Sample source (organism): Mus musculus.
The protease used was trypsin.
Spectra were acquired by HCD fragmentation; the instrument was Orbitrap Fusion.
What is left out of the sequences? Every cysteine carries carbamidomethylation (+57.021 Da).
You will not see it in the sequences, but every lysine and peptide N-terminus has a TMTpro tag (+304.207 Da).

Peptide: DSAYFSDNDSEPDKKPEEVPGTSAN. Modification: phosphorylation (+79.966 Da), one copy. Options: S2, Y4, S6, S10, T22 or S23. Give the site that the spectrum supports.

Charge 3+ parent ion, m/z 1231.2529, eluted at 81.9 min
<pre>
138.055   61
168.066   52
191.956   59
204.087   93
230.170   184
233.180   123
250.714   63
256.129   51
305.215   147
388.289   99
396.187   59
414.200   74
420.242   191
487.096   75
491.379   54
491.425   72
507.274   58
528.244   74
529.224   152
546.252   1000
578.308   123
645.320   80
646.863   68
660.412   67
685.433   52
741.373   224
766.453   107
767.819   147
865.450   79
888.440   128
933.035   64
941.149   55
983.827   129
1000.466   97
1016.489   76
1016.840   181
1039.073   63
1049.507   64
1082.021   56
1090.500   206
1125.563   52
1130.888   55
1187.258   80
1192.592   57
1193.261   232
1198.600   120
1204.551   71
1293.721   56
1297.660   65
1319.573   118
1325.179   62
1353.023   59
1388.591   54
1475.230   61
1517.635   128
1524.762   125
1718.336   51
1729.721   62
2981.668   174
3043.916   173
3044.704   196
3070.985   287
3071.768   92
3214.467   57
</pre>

The modification sits at S10, so the peptide is DSAYFSDNDS[Phospho]EPDKKPEEVPGTSAN. With the modification on S10 there is a fit to b7+ at 1090.500, b8+ at 1204.551 and b9+ at 1319.573; with it on S6 there is not. Putting the modification on S10 matches b4+ at 741.373, b5+ at 888.440 and b7+ at 1090.500; putting it on Y4 does not. Modification at S10 explains b4+ at 741.373, b5+ at 888.440 and b7+ at 1090.500; modification at S2 does not.

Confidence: secure
Peaks accounted for:
mz,ion
546.252,y6+
645.320,y7+
1000.466,y10+
933.035,y12++
1039.073,y14++
420.242,b1+
507.274,b2+
578.308,b3+
741.373,b4+
888.440,b5+
1090.500,b7+
1204.551,b8+
1319.573,b9+
528.244,y6-H2O+
529.224,y6-NH3+
1388.591,b10-H3PO4+
1517.635,b11-H3PO4+
1729.721,b13-H3PO4+
1297.660,b15-H3PO4++
1475.230,b18-H3PO4++
1524.762,b19-H3PO4++
1198.600,prec-H3PO4+++
256.129,int. PGT
414.200,int. PGTSA
305.215,intact tag